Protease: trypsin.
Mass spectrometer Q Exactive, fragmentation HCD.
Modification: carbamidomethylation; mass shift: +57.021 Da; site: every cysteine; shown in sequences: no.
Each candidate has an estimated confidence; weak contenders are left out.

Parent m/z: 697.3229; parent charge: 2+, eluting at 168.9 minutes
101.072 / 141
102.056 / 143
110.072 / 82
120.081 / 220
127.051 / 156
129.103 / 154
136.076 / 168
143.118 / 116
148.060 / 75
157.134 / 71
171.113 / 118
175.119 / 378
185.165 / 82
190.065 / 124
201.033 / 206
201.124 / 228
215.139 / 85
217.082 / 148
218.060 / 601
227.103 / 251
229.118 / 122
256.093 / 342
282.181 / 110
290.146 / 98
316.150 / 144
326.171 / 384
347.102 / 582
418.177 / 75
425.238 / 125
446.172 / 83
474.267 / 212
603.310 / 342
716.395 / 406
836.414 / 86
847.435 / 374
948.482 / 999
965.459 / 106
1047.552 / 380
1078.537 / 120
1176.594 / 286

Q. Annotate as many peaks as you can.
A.
y(1) +R: 175.119
y(2) +D: 290.146
y(4) +AL: 474.267
y(5) +E: 603.310
y(6) +I: 716.395
y(7) +M: 847.435
y(8) +T: 948.482
y(9) +V: 1047.552
y(10) +E: 1176.594
b(2) +GC: 218.060
b(3) +E: 347.102
b(4) +V: 446.172
a(2): 190.065
a(4): 418.177
VT internal: 201.124
EV internal: 229.118
imm E: 102.056

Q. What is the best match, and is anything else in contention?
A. GCEVTMIEALDR
Match confidence: probable, 90%
Next best: n/a

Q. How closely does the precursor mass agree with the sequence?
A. The deviation from the calculated m/z of 697.3261 is -4.7 ppm.

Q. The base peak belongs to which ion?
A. That peak, m/z 948.482, is y(8): the last 8 residues (TMIEALDR), charge 1+.